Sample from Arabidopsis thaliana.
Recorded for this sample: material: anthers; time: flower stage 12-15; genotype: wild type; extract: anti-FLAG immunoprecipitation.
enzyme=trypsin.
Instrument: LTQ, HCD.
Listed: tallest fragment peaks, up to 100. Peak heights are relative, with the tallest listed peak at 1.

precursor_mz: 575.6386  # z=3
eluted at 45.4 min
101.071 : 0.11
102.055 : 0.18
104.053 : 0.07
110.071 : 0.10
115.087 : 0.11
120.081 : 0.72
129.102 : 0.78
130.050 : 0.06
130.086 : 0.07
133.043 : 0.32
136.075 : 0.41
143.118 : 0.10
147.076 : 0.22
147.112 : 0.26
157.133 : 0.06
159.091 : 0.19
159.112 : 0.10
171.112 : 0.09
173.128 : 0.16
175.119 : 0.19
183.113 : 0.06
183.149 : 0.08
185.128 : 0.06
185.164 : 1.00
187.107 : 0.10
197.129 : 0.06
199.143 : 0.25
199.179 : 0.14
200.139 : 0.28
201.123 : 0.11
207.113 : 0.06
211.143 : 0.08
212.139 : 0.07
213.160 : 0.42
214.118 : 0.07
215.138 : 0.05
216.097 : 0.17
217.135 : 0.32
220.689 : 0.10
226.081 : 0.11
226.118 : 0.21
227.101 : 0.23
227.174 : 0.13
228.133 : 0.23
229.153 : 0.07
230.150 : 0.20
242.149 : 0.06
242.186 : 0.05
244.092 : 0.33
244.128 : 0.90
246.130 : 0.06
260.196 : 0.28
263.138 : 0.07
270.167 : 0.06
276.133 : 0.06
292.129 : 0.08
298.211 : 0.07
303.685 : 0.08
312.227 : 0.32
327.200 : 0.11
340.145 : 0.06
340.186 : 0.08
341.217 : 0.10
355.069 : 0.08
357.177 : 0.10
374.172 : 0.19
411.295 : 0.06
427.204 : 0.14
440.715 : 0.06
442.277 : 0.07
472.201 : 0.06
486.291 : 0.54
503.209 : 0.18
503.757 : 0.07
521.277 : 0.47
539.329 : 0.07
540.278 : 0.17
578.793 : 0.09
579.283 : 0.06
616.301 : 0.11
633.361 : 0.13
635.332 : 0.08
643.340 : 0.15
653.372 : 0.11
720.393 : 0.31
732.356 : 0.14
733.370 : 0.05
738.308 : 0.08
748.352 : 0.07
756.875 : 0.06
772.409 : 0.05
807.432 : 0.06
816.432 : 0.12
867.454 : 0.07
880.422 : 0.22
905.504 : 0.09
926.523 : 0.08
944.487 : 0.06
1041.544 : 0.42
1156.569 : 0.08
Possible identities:
1) LVNELDPQYLLHDR | 0.99
Mods: none; Monoisotopic mass: 1723.8893 Da; Precursor error: +2.7 ppm; Intensity explained: 26%; Bond coverage: 10 of 13; Precursor neutral mass: 1723.894 Da
Peak identities: 185.164 -> a2; 521.277 -> y8++; 1041.544 -> y8; 213.160 -> b2; 136.075 -> imm Y; 175.119 -> y1; 102.055 -> imm E; 427.204 -> y3; 816.432 -> y6; 653.372 -> y5; 327.200 -> b3; 101.071 -> imm Q; 357.177 -> internal NEL; 110.071 -> imm H; 578.793 -> y9++; 635.332 -> y10++; 1156.569 -> y9; 748.352 -> y12-NH3++; 756.875 -> y12++; 472.201 -> internal NELD; 944.487 -> y7